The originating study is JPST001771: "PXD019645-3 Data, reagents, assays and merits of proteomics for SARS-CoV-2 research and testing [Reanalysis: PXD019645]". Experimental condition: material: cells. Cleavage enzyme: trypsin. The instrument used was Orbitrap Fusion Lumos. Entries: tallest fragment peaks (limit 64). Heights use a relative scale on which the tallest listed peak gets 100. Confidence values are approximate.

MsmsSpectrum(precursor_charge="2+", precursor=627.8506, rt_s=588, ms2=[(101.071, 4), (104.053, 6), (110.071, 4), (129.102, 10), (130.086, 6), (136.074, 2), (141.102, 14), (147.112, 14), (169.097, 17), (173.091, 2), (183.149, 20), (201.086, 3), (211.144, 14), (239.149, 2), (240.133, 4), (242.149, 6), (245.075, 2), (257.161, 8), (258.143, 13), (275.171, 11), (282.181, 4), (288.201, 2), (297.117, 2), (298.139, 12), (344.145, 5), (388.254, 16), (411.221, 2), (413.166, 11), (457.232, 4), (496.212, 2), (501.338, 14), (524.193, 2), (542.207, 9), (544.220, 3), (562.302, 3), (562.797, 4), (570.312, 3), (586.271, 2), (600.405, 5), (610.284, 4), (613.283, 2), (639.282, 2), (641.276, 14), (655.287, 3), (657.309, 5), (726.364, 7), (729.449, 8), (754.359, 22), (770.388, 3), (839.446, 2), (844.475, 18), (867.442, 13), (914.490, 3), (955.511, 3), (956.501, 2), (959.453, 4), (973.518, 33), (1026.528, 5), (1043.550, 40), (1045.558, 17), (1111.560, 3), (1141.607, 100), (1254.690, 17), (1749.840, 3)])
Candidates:
  LPAEDEVLLQK | high
Modified residues: none; Molecular formula: C56H95N13O19; Mass error: -0.1 ppm; Backbone bonds with an ion: 10 of 10; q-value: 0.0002; Measured neutral mass: 1253.687 Da; Stretches of unproven order: none
Fragment annotation: y10 = 1141.607; y8 = 973.518; b7 = 754.359; a2 = 183.149; y7 = 844.475; parent = 1254.690; internal PA = 169.097; y3 = 388.254; internal PAEDEV = 641.276; b2 = 211.144; internal PA-28 = 141.102; y4 = 501.338; y1 = 147.112; b8 = 867.442; y2-17 = 258.143; internal PAE = 298.139; internal PAED = 413.166; y2 = 275.171; y1-18 = 129.102; internal PAEDE = 542.207; y2-18 = 257.161; y6 = 729.449; a7 = 726.364; internal LQ = 242.149; y1-17 = 130.086; internal DEV = 344.145; y5 = 600.405; y10-17^2 = 562.797; Q immonium = 101.071; b3 = 282.181; internal DEVL = 457.232; y8-18 = 955.511; b6 = 655.287; internal AE = 201.086; y10-18^2 = 562.302; a8 = 839.446; internal AE-28 = 173.091; internal ED = 245.075; b4 = 411.221